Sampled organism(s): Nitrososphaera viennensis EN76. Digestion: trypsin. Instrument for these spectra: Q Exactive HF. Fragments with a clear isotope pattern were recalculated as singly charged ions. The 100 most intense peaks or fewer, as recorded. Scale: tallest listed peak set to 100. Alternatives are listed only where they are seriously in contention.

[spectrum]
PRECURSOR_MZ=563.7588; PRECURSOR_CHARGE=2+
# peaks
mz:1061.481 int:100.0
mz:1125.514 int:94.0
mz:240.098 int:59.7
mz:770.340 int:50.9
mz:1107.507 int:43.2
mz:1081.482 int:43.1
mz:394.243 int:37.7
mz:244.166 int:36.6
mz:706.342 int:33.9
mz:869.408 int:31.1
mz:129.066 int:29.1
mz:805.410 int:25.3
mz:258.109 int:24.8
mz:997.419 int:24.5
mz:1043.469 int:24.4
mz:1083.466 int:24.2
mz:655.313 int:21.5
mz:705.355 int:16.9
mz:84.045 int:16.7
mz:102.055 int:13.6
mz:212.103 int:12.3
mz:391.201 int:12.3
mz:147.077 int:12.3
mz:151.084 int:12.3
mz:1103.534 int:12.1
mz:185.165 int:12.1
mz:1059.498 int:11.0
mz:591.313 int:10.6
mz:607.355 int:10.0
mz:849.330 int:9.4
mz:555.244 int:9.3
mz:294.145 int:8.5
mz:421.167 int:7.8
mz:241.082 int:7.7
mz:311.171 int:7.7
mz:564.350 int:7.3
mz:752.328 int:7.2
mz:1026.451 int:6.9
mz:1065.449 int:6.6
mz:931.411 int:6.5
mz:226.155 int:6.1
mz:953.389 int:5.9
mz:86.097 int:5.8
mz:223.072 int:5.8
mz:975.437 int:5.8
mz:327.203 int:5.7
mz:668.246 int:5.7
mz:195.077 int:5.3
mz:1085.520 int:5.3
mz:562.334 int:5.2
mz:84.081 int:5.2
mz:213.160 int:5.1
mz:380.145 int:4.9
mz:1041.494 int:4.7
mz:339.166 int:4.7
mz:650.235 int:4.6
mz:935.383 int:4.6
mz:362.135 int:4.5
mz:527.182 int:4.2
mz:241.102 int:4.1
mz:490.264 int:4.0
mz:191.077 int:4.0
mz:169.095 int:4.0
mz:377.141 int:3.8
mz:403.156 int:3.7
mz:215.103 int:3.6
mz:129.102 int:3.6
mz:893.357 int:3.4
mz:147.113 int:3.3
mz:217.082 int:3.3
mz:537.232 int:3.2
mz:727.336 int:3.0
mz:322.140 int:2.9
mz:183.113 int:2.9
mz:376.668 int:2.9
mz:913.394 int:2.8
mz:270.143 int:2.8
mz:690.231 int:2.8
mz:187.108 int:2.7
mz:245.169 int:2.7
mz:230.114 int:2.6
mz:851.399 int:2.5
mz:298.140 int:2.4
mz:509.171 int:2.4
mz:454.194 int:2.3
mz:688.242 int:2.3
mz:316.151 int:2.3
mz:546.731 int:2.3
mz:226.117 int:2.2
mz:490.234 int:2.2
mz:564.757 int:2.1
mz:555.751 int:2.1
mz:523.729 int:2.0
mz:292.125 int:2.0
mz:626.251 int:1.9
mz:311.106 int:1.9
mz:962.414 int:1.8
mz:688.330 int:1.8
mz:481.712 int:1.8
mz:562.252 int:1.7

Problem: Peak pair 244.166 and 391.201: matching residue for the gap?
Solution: A gap of 147.035 fits methionine (M) with oxidation, residue mass 147.035.

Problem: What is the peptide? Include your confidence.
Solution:
- EQVDTYM[Oxidation]PK - 0.99

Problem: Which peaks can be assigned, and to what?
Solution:
y1+ 147.113
y2+ 244.166
y3+ 391.201
y5+ 655.313
y6+ 770.340
y7+ 869.408
b2+ 258.109
y1-H2O+ 129.102
y2-H2O+ 226.155
y3-CH4SO+ 327.203
y4-CH4SO+ 490.264
y5-CH4SO+ 591.313
y6-CH4SO+ 706.342
y6-H2O+ 752.328
y6-H2O++ 376.668
y7-CH4SO+ 805.410
y7-H2O+ 851.399
y8-H2O++ 490.234
b2-H2O+ 240.098
b2-NH3+ 241.082
b3-H2O+ 339.166
b4-H2O+ 454.194
a1+ 102.055
a2+ 230.114
p-NH3++ 555.244
VDT-H2O internal 298.140
VDT internal 316.151
DTY-H2O internal 362.135
DTY internal 380.145
DTYM[Oxidation] internal 527.182
imm(E-H2O) 84.045
imm(K-NH3) 84.081
b2-H2O+ iso1 241.102
y2+ iso1 245.169

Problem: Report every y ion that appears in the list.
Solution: y1, y2, y3, y5, y6 and y7.

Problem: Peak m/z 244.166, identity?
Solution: At m/z 244.166 the ion is y2+, which denotes the last 2 residues (PK), charge 1+.

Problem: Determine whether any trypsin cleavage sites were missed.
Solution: Missed sites: 0.

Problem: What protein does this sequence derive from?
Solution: Protein translocase subunit SecY (secY, A0A060HJD1), residues 461 to 469.